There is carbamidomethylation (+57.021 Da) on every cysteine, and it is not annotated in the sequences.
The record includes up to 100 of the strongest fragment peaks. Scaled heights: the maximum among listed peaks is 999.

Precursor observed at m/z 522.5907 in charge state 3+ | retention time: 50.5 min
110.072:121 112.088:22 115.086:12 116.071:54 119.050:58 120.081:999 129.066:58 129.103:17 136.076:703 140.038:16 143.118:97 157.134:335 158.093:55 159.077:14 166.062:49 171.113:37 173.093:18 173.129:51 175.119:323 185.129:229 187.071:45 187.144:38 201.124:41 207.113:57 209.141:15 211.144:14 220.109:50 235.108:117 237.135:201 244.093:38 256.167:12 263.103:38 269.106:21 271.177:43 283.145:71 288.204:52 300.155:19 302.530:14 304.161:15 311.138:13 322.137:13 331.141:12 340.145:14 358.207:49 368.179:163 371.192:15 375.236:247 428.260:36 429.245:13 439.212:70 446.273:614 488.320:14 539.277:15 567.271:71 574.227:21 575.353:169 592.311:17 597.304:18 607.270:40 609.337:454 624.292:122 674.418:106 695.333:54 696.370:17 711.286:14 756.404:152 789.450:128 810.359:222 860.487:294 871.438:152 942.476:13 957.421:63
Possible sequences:
1. VHMAQGADFYASLR [confident]
Modified residues: none | Chemical formula: C69H104N20O20S | Theoretical neutral mass: 1564.7456 Da | Error: +2.9 ppm | Bond coverage: 12 of 13
Fragment assignments: imm(H) at 110.072, imm(R-17) at 112.088, imm(F) at 120.081, internal GA at 129.066, imm(Y) at 136.076, y1-17 at 158.093, internal AS at 159.077, internal SL-28 at 173.129, y1 at 175.119, internal AD at 187.071, internal SL at 201.124, internal YA-28 at 207.113, a2 at 209.141, b4^2+ at 220.109, internal YA at 235.108, b2 at 237.135, internal GAD at 244.093, internal DF at 263.103, internal HM at 269.106, y2-17 at 271.177, internal FY-28 at 283.145, y2 at 288.204, internal FY at 311.138, internal HMA at 340.145, y3-17 at 358.207, b3 at 368.179, y3 at 375.236, y4-18 at 428.260, y4-17 at 429.245, b4 at 439.212, y4 at 446.273, a5 at 539.277, b5 at 567.271, y5-17 at 592.311, b6-17 at 607.270, y5 at 609.337, b6 at 624.292, b7 at 695.333, y6 at 756.404, b8 at 810.359, y7 at 871.438, y8 at 942.476, b9 at 957.421
Probable second peptide in the scan: ALADVSITVR (2+), giving b2 at 185.129, b3 at 256.167, b4 at 371.192, y4 at 488.320, y5 at 575.353, y6 at 674.418, y7 at 789.450, y8 at 860.487

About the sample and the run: Sample organism: Microbacterium sp. Experimental condition: strain: HG3. Proteins were proteolysed with trypsin. Measured on Q Exactive HF.